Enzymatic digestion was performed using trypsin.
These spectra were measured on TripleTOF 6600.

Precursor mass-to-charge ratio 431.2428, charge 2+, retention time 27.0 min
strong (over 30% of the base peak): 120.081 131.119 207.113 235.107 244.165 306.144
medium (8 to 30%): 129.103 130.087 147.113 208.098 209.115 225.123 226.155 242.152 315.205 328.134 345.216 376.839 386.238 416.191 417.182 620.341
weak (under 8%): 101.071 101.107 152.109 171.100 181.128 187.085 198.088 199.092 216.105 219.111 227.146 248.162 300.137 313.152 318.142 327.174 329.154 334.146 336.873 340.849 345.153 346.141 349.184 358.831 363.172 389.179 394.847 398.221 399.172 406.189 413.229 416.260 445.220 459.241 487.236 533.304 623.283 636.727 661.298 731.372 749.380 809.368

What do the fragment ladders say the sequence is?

Neutral precursor mass: 860.471 Da, from m/z 431.2428 at charge 2+.

y-ion series, C-terminus onward, starting at 19.018 (water plus a proton):
y1 147.113: +128.095 = K
y2 244.165: +97.052 = P
y3 315.205: +71.040 = A
y4 386.238: +71.033 = A
y5 533.304: +147.066 = F
y6 620.341: +87.037 = S
Beyond the last y ion, up to the whole peptide (MH+): 241.14 = a gap, perhaps L/I + Q

Reading, N- to C-terminus: <gap 241.14>SFAAPK (unresolved stretches are given as masses).

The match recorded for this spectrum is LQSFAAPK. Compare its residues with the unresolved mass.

LQ accounts for the 241.14 gap (calc. 241.143).
Calculated mass 860.476 Da; observed 860.471 Da.

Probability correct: 0.99
Fragment annotation: 101.071 (Q immonium); 101.107 (K immonium); 120.081 (F immonium); 129.103 (y1-H2O); 130.087 (y1-NH3); 147.113 (y1); 225.123 (b2-NH3); 226.155 (y2-H2O); 242.152 (b2); 244.165 (y2); 306.144 (int(SFA)); 315.205 (y3); 386.238 (y4); 533.304 (y5); 620.341 (y6); 731.372 (y7-NH3)